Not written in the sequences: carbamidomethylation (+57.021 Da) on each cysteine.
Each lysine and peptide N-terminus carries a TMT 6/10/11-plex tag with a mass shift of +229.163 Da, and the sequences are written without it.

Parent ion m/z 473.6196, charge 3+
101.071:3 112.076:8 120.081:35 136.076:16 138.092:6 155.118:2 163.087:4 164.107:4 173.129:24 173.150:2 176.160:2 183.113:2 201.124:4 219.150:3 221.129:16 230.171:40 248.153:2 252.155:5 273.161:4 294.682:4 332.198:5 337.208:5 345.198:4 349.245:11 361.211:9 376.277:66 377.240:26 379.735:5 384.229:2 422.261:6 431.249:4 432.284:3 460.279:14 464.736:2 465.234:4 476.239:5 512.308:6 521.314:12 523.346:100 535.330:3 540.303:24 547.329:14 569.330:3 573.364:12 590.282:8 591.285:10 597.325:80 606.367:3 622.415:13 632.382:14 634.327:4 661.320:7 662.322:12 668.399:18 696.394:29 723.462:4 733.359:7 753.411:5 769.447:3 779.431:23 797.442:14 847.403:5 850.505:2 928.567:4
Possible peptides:
1) FYGVTVFK (99%)
Modified residues: only the fixed ones
Chemical formula: C65[13C]8H109N11[15N]2O15
Calculated mass: 1417.8375 Da
Precursor mass error: -0.4 ppm
Backbone bonds with an ion: 7 of 7
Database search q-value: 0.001
Organism: Homo sapiens
Neutral mass: 1417.837 Da
Fragment matches: {"523.35": "y2", "597.33": "b3", "376.28": "y1", "230.17": "cleaved tag", "120.08": "Imm-F", "696.39": "b4", "377.24": "b1", "540.30": "b2", "173.13": "int. VT-28", "779.43": "b5-18", "668.40": "a4", "136.08": "Imm-Y", "797.44": "b5", "622.42": "y3", "349.25": "a1", "512.31": "a2", "723.46": "y4", "201.12": "int. VT", "769.45": "a5", "569.33": "a3", "183.11": "int. VT-18"}

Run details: The sample is from Homo sapiens. For digestion, trypsin was used. The measurements were made on Q Exactive HF-X. Charge deconvolution was applied to those fragments whose charge was readable.